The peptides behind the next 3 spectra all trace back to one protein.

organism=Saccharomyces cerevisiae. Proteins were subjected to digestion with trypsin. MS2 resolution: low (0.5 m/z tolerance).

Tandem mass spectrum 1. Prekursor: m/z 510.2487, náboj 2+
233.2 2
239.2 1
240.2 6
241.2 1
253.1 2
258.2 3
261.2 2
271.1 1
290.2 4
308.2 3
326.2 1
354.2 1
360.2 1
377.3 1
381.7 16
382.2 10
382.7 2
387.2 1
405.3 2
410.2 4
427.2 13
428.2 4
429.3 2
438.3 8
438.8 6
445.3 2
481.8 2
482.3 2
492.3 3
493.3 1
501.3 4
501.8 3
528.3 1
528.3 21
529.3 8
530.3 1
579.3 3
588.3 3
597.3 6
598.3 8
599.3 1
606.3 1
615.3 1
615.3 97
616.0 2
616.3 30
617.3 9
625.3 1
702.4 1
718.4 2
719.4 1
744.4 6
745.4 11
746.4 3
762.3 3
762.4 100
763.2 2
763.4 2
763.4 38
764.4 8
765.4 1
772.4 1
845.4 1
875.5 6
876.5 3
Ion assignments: b3-H2O (240.2), b3 (258.2), y2 (290.2), y5++ (308.2), y6++ (381.7), y3-NH3 (410.2), y3 (427.2), y3 isotope (428.2), y7++ (438.3), y8++ (481.8), b5 (492.3), prec-H2O++ (501.3), y4 (528.3), y4 isotope (529.3), y5-H2O (597.3), y5-NH3 (598.3), y5-NH3 isotope (599.3), y5 (615.3), y6-H2O (744.4), y6-NH3 (745.4), y6-NH3 isotope (746.4), y6 (762.4), y7 (875.5), y7 isotope (876.5)
Proposed peptide: GSIFSTHDR
Confidence: 99%
Competing matches: none

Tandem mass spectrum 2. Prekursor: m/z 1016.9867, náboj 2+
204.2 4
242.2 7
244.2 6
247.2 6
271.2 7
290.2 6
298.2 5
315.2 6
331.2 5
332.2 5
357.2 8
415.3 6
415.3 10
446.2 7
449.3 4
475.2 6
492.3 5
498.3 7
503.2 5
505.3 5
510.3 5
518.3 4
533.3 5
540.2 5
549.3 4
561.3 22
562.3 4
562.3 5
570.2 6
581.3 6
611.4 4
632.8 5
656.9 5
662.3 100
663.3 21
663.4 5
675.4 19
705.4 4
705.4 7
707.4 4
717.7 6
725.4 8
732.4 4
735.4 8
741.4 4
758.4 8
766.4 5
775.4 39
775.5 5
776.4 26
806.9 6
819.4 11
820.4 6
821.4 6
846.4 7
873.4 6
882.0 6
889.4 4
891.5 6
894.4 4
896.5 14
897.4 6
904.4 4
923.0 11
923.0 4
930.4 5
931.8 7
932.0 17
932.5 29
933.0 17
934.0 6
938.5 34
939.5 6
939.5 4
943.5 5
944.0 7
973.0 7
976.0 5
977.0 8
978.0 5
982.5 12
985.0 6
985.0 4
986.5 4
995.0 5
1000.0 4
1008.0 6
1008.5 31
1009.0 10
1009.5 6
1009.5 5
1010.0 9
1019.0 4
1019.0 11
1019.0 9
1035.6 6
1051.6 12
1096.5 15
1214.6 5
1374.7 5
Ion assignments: y2 (204.2), b3 (242.2), y3 (332.2), a6 (533.3), y5 or b6 (561.3), y6 (662.3), y6 isotope (663.3), b7 (675.4), b8 (732.4), y7-NH3 (758.4), y7 (775.4), b9 (819.4), b9 isotope (820.4), y16++ (896.5), y17-H2O++ (923.0), y17++ (932.0), y8 (938.5), y8 isotope (939.5), b10 (982.5), y9 (1051.6), y10 (1214.6)
Proposed peptide: AVATAM[Oxidation]NGSYLYITNDQGK
Confidence: 99%
Competing matches: none

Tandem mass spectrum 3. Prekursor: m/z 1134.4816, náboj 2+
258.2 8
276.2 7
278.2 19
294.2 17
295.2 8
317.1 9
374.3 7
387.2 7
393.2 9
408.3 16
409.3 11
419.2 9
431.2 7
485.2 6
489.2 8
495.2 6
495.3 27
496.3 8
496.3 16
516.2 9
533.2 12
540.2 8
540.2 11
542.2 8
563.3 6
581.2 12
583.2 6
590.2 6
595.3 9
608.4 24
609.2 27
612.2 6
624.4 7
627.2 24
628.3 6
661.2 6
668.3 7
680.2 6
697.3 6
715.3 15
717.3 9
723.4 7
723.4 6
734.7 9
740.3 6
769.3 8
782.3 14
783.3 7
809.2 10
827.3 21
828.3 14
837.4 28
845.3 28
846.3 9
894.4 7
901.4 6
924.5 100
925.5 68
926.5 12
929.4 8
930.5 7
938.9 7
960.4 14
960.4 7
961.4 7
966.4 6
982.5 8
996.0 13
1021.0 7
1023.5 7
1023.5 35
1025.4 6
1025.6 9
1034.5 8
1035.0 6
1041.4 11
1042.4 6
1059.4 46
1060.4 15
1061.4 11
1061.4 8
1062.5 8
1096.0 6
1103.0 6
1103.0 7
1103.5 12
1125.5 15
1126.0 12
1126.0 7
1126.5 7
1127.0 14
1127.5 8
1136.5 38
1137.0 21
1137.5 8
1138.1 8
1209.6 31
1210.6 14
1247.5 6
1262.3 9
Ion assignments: y2-H2O (276.2), b2 (278.2), y2 (294.2), b3 (393.2), y3 (408.3), y4 (495.3), y4 isotope (496.3), b4 (540.2), y5 (608.4), b5-H2O (609.2), b5 (627.2), b5 isotope (628.3), b6-NH3 (697.3), y6 (723.4), b7-H2O (827.3), y7 (837.4), b7 (845.3), b7 isotope (846.3), y8 (924.5), y8 isotope (925.5), b8 (960.4), y17++ (996.0), y9 (1023.5), b9-H2O (1041.4), b9 (1059.4), b9 isotope (1060.4), prec-H2O++ (1125.5), y10 (1209.6), y10 isotope (1210.6)
Proposed peptide: YNDM[Oxidation]SSMDVWVSNDLSNFK
Confidence: 98%
Competing matches: none

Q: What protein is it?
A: Vacuolar protein sorting/targeting protein VPS10 (PEP1, P32319).